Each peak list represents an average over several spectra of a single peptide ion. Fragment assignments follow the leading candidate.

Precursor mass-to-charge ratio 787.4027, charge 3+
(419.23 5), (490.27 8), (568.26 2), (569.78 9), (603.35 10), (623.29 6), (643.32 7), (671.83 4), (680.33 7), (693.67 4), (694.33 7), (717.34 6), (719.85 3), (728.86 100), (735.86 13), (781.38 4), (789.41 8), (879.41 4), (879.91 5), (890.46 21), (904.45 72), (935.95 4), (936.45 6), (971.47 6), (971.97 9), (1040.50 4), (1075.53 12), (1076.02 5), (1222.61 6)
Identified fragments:
  890.46 y8
  1075.53 y10 +GQ
  1222.61 y11 +F
  680.33 y12²⁺ +H
  728.86 y13²⁺ +P
  879.41 y15²⁺ +WD
  935.95 y16²⁺ +I
  971.47 y17²⁺ +A
  693.67 y18³⁺ +H
  717.34 y19³⁺ +A
  419.23 b4
  490.27 b5 +A
  603.35 b6 +I
  904.45 b8 +WD
  569.78 b10²⁺ +PH
  643.32 b11²⁺ +F
  671.83 b12²⁺ +G
  735.86 b13²⁺ +Q
  719.85 y13-H2O²⁺
  781.38 p-H2O³⁺
  879.91 y15²⁺ M+1
  936.45 y16²⁺ M+1
  971.97 y17²⁺ M+1
Hits:
1) PIAHAIWDPHFGQPAVEAFTR [0.99]
Modified residues: none; Protein: Photosystem I P700 chlorophyll a apoprotein A2 (psaB, P04967); Location: 86-106; Protein's organism: Zea mays

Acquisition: The sample analysed here came from Zea mays. MS/MS fragmentation: CID.